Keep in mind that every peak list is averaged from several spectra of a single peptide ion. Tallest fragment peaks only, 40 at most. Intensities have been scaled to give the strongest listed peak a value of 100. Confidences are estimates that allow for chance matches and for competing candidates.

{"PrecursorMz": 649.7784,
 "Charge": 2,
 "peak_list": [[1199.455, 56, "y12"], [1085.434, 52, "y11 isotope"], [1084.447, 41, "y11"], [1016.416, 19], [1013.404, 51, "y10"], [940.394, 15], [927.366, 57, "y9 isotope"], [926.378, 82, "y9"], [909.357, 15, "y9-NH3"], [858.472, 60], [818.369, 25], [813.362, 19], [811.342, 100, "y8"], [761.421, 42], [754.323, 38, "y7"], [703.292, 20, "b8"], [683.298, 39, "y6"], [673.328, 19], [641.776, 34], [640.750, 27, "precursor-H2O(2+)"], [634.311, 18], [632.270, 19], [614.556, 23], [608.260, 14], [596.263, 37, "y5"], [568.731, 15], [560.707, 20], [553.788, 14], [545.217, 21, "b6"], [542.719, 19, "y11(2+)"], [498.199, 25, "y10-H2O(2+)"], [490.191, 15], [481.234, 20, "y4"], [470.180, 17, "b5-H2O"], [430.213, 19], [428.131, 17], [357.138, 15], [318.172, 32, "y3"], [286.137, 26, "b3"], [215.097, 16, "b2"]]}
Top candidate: VDASDGASDYGNK
How sure: 99%
Modified residues: none | Elemental formula: C52H79N15O24 | Monoisotopic mass: 1297.5422 Da | Intensity explained: 65% | Bond coverage: 10 of 12

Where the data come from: The analysed material came from Zea mays. The method of fragmentation was CID.